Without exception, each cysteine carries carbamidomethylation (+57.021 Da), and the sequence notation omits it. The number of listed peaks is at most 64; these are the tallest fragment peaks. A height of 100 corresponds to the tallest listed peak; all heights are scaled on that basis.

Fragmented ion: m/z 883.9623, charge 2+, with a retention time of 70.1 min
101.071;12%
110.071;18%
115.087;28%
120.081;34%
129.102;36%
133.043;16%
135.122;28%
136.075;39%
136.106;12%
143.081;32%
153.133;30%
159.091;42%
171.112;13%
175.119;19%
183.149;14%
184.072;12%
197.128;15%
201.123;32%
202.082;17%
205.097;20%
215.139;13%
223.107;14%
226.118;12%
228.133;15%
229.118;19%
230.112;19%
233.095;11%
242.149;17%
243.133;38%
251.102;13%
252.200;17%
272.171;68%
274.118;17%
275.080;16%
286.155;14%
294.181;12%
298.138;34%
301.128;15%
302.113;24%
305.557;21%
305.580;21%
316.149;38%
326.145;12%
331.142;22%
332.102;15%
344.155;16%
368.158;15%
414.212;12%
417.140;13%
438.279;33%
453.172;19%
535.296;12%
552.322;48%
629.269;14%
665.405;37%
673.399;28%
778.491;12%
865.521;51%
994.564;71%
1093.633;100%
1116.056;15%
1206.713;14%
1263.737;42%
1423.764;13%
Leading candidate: AASNCGIVESILNWVK(+6.02)
Est. probability: 99%
Elemental formula: C71[13C]6H125N21O24S; Calculated mass: 1765.9128 Da; Explained intensity: 62%; Protein match: DNA topoisomerase 2-beta (Top2b, Q64511); Neutral mass: 1765.910 Da; Order not shown by the fragments: none
Identified fragments: a2 = 115.087 | imm. C(cam) = 133.043 | y1-H2O = 135.122 | y1-NH3 = 136.106 | b2 = 143.081 | y1 = 153.133 | imm. W = 159.091 | internal GI = 171.112 | internal SN-H2O = 184.072 | internal SI = 201.123 | internal SN = 202.082 | internal LN = 228.133 | internal VE = 229.118 | b3 = 230.112 | y2 = 252.200 | internal NC = 275.080 | internal WV = 286.155 | internal VES-H2O = 298.138 | internal NW = 301.128 | internal VES = 316.149 | b4-H2O = 326.145 | internal CGI = 331.142 | internal NCG = 332.102 | b4 = 344.155 | internal LNW = 414.212 | y3 = 438.279 | y4-NH3 = 535.296 | y4 = 552.322 | y5 = 665.405 | y6 = 778.491 | y7 = 865.521 | y8 = 994.564 | y9 = 1093.633 | y10 = 1206.713 | y11 = 1263.737 | y12 = 1423.764

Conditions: The analysed material came from Mus musculus. Sample details: treatment: pulsed SILAC heavy lysine diet. Cleaved with trypsin. How were the ions fragmented? By HCD.